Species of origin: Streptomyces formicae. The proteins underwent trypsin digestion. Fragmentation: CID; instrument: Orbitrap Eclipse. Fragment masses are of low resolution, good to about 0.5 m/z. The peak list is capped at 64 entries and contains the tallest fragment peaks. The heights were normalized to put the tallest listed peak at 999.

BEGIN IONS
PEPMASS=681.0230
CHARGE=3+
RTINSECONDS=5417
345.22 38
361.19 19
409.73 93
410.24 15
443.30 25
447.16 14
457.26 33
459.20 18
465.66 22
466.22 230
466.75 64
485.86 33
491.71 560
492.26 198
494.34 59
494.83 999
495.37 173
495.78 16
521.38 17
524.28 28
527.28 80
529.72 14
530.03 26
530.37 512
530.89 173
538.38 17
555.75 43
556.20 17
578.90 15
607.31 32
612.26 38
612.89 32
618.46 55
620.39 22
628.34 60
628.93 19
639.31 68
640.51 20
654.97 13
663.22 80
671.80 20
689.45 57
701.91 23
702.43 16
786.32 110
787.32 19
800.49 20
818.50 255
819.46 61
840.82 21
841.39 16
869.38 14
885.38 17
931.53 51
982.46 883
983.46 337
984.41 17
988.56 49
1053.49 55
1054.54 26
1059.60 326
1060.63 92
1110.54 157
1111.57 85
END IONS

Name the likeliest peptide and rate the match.
- (tmtpro)-AELAELGAPVFDYGER	99%

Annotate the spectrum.
494.83	b7(2+)
982.46	y8
491.71	y8(2+)
530.37	b8(2+)
983.46	y8 isotope
1059.60	b8
818.50	b5
466.22	b6(2+)
1110.54	y10
786.32	y6
409.73	b5(2+)
1060.63	b8 isotope
1111.57	y10 isotope
527.28	y9(2+)
639.31	y5
819.46	b5 isotope
628.34	b10(2+)
689.45	b4
1053.49	y9
618.46	b3
931.53	b6
988.56	b7
555.75	y10(2+)
612.26	y11(2+)
524.28	y4
1054.54	y9 isotope
443.30	y7(2+)
701.91	b11(2+)
800.49	b5-18
640.51	y5 isotope
787.32	y6 isotope

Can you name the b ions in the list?
b3, b4, b5, b6, b7, b8, b10 and b11.

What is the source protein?
FAD-binding domain-containing protein (KY5_0682c, A0A291Q1T5), residues 84 to 99.

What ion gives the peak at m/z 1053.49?
The ion observed at m/z 1053.49 is y9. It represents the last 9 residues (APVFDYGER), charge 1+.